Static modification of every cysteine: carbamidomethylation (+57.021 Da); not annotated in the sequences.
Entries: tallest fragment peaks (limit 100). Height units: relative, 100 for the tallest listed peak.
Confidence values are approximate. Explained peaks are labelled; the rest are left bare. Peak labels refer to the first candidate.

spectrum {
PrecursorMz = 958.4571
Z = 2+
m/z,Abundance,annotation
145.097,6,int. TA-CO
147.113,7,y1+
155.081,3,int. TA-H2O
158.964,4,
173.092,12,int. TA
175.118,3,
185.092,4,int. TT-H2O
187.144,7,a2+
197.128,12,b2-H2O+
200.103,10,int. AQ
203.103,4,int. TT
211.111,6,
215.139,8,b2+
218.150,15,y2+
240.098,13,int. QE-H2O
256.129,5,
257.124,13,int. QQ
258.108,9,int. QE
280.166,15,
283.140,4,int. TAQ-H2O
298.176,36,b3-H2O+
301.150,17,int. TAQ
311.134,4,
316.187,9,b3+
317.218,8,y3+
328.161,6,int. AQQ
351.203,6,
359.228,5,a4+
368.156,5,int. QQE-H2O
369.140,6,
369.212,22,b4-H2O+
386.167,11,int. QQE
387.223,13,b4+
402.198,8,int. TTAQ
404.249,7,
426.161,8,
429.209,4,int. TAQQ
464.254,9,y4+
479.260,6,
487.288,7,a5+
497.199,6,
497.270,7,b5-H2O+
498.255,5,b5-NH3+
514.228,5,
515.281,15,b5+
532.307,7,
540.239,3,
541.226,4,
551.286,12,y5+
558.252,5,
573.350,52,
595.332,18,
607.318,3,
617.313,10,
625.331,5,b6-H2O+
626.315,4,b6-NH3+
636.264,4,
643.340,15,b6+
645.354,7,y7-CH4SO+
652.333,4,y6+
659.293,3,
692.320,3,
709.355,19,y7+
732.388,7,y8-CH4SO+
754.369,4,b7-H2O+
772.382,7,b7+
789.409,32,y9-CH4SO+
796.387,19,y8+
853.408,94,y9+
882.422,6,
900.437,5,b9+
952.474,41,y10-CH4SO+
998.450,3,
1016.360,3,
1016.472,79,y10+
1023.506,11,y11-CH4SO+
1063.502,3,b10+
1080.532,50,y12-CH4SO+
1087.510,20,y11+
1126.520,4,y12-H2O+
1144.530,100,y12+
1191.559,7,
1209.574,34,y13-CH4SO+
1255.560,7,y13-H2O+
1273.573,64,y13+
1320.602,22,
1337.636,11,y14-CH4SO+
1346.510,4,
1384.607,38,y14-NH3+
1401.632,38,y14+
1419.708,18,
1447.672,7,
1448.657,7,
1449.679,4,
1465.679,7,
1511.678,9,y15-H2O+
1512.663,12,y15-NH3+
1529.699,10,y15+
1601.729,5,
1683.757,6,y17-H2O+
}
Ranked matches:
  LTTAQQEGAYGSGTSM[Oxidation]VAK (prob. 99%)
Formula: C79H130N22O31S
Calculated mass: 1914.8993 Da
Precursor error: +0.2 ppm

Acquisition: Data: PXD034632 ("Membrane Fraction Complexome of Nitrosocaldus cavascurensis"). The analysed material came from Candidatus Nitrosocaldus cavascurensis. Recorded for this sample: material: cell membrane fraction; medium: freshwater medium with 1 mM ammonium chloride and 1 mM pyruvate; setting: bioreactor batch culture at 68 °C, pH 7.0; extract: n-dodecyl-beta-D-maltoside solubilized membrane proteins, blue-native PAGE gel bands. The sample was digested using trypsin. Acquisition was done on Q Exactive HF. Where isotope peaks gave a fragment's charge, it was converted to its singly charged m/z.